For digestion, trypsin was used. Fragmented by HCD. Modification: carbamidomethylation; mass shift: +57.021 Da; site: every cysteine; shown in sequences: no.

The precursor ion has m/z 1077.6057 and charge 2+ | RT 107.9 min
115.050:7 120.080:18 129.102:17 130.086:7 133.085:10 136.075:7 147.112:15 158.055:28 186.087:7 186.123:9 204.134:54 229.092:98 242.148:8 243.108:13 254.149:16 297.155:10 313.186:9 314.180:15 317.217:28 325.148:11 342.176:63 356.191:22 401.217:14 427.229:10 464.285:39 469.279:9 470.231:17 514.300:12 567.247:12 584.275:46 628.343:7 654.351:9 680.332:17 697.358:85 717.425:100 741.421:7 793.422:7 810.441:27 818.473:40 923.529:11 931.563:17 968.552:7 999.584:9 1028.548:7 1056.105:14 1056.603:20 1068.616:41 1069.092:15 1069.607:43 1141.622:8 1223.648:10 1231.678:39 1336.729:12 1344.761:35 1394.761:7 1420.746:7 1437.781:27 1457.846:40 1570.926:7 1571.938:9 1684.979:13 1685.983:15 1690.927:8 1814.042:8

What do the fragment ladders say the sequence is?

Precursor record: m/z 1077.6057 | charge 2+ | neutral mass 2153.197 Da.

The y series is read from the C-terminus and starts from water plus a proton (19.018):
y1 147.112: +128.094 = K
y2 204.134: +57.022 = G
y3 317.217: +113.083 = L/I
y4 464.285: +147.068 = F
y ion 717.425: +253.140 = perhaps P + R (order unknown)
y ion 818.473: +101.048 = T
y ion 931.563: +113.090 = L/I
y ion 1068.616: +137.053 = H
y ion 1231.678: +163.062 = Y
y ion 1344.761: +113.083 = L/I
y ion 1457.846: +113.085 = L/I
y ion 1570.926: +113.080 = L/I
y ion 1684.979: +114.053 = N
MH+ minus the last y ion: 469.23 = a gap of unknown composition

With a proton (1.007) as the starting point, the b ladder from the N-terminus reads:
b1 158.055: +157.048 = N with the terminal +43.01
b2 229.092: +71.037 = A
b3 342.176: +113.084 = L/I
b4 470.231: +128.055 = Q
b5 584.275: +114.044 = N
b6 697.358: +113.083 = L/I
b7 810.441: +113.083 = L/I
b8 923.529: +113.088 = L/I
b10 1223.648: +300.119 = perhaps H + Y, or N + W (order unknown)
b11 1336.729: +113.081 = L/I
b12 1437.781: +101.052 = T
b ion 1690.927: +253.146 = perhaps P + R (order unknown)

Reading, N- to C-terminus: [Carbamyl]-NALQNLLLYHLT[253.146]FLGK (unresolved stretches are given as masses). Any L could be I.

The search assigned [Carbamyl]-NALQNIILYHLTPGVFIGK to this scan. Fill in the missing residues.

- PGV: calculated 253.143, observed 253.146
Peptide mass: 2153.200 Da (calculated).

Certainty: 99%
Fragment ions: {"y7": 717.425, "b2": 229.092, "b6": 697.358, "b3": 342.176, "y2": 204.134, "b5": 584.275, "y10": 1068.616, "y13": 1457.846, "y8": 818.473, "y11": 1231.678, "y4": 464.285, "y12": 1344.761, "y3": 317.217, "b1": 158.055, "b12": 1437.781, "b7": 810.441, "int(LQN)": 356.191, "imm F": 120.080, "y9": 931.563, "b4": 470.231, "y1-18": 129.102, "b6-17": 680.332, "int(PGV)": 254.149, "y15 13C": 1685.983, "a3": 314.180, "y1": 147.112, "p-17(2+)": 1069.092, "int(PGVF)": 401.217, "y15": 1684.979, "int(QN)": 243.108, "b11": 1336.729, "b5-17": 567.247, "int(PGVFI)": 514.300, "b3-17": 325.148, "b8": 923.529, "b10": 1223.648, "int(ALQN)": 427.229, "y2-18": 186.123, "y14 13C": 1571.938, "int(ALQ)": 313.186, "b15": 1690.927, "int(LQ)": 242.148, "b12-17": 1420.746, "y1-17": 130.086, "y14": 1570.926, "b7-17": 793.422, "imm Y": 136.075}